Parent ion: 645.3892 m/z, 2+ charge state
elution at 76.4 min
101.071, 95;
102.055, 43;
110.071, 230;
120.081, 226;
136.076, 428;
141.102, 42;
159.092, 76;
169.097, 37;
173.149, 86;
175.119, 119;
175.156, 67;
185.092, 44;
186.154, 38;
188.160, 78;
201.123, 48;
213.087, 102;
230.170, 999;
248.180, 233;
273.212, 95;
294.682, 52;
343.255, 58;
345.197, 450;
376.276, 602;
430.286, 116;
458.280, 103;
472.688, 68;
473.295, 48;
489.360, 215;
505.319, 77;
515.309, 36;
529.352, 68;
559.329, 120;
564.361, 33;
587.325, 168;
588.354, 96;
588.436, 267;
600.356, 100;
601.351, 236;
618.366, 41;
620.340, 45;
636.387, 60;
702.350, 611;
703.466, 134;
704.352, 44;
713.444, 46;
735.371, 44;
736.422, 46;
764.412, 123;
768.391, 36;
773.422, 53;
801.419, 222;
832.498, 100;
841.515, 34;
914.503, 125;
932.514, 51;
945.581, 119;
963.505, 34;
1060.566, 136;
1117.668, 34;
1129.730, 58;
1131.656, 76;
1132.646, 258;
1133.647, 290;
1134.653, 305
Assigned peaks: 102.06 Imm-E, 230.17 cleaved tag, 345.20 b(1), 376.28 y(1), 430.29 a(2), 458.28 b(2), 473.30 y(6)^2, 489.36 y(2), 559.33 a(3), 587.33 b(3), 636.39 precursor-H2O^2, 702.35 b(4), 773.42 a(5), 801.42 b(5), 832.50 y(5), 914.50 b(6), 945.58 y(6)
Call: (+229.16)-DLEDVLK(+229.16) - near certain, 99%
Molecular formula: C52[13C]8H102N10[15N]2O18
Monoisotopic mass: 1288.7644 Da
Error: -0.4 ppm
Matched intensity: 46%
Bond coverage: 6 of 6

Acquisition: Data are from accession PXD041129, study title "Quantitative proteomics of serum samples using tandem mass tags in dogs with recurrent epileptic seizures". The analysed material came from Canis lupus. The sample: material: serum. The digestion used trypsin. The measurements were made on Q Exactive.